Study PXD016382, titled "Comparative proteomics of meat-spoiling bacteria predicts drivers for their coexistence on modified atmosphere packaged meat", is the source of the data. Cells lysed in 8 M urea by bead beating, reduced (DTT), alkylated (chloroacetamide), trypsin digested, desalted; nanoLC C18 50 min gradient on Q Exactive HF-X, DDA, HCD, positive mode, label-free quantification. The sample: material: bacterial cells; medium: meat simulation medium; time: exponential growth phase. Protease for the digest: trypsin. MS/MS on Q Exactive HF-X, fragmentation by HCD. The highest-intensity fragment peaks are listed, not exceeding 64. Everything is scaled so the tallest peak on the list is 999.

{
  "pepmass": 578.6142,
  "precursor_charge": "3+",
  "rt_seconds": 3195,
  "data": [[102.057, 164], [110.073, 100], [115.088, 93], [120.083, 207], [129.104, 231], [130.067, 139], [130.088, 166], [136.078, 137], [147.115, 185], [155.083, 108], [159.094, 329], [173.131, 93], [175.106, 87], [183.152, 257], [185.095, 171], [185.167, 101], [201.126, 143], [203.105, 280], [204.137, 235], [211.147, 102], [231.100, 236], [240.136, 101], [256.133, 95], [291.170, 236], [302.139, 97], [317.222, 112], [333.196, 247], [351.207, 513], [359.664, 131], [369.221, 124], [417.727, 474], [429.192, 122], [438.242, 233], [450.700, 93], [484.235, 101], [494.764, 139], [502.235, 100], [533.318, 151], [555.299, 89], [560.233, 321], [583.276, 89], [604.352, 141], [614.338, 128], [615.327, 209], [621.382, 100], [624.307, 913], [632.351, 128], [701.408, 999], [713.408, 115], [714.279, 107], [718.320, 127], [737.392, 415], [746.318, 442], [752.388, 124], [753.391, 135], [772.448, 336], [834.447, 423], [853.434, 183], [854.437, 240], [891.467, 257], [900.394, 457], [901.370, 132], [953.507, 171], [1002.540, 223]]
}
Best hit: AGYHMWPGPLGEFSGK
Certainty: near certain
Formula: C81H112N20O21S; Calculated mass: 1732.8032 Da; Error: +10.1 ppm; Share of listed intensity explained: 50%; Bond coverage: 11 of 15; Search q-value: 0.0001; Neutral mass: 1732.821 Da; Order not fixed by the main ion series: A1-H4, G11-E12
Assigned peaks: 102.057 (E immonium) | 110.073 (H immonium) | 120.083 (F immonium) | 129.104 (y1-H2O) | 130.088 (y1-NH3) | 136.078 (Y immonium) | 147.115 (y1) | 155.083 (int PG) | 159.094 (W immonium) | 183.152 (int PL-CO) | 204.137 (y2) | 211.147 (int PL) | 291.170 (y3) | 417.727 (y8(2+)) | 429.192 (b4) | 438.242 (y4) | 450.700 (b8(2+)) | 494.764 (y10(2+)) | 560.233 (b5) | 624.307 (y6) | 718.320 (a6) | 737.392 (y7) | 746.318 (b6) | 834.447 (y8) | 891.467 (y9) | 900.394 (b8)